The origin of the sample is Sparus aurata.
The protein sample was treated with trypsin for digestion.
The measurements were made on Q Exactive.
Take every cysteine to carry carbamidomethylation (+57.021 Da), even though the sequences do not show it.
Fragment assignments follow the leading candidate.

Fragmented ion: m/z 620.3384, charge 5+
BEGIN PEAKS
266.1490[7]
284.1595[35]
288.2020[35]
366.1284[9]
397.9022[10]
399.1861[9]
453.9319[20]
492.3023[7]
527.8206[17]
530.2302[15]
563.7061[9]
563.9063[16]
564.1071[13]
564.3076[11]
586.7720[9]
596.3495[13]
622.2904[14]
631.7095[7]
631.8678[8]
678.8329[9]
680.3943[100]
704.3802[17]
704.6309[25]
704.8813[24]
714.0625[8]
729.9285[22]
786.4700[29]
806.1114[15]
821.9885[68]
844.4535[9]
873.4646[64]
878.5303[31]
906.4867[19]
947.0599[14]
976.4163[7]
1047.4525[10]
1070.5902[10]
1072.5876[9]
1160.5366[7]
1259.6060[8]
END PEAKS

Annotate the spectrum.
288.2020 -> y2 | 492.3023 -> y8++ | 527.8206 -> y9++ | 596.3495 -> y10++ | 397.9022 -> y10+++ | 631.8678 -> y11++ | 680.3943 -> y12++ | 453.9319 -> y12+++ | 729.9285 -> y13++ | 786.4700 -> y14++ | 821.9885 -> y15++ | 878.5303 -> y16++ | 947.0599 -> y17++ | 631.7095 -> y17+++ | 1070.5902 -> y19++ | 714.0625 -> y19+++ | 806.1114 -> y21+++ | 844.4535 -> y22+++ | 873.4646 -> y23+++ | 906.4867 -> y24+++ | 563.7061 -> y25^5 | 284.1595 -> b3 | 266.1490 -> b3-H2O | 366.1284 -> internal SDY | 399.1861 -> internal PVSD | 563.9063 -> y25^5 M+1 | 564.1071 -> y25^5 M+2 | 564.3076 -> y25^5 M+3

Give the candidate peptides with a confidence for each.
SPVPVSDYLSCHLALVPAHAIVTRPEIR [secure]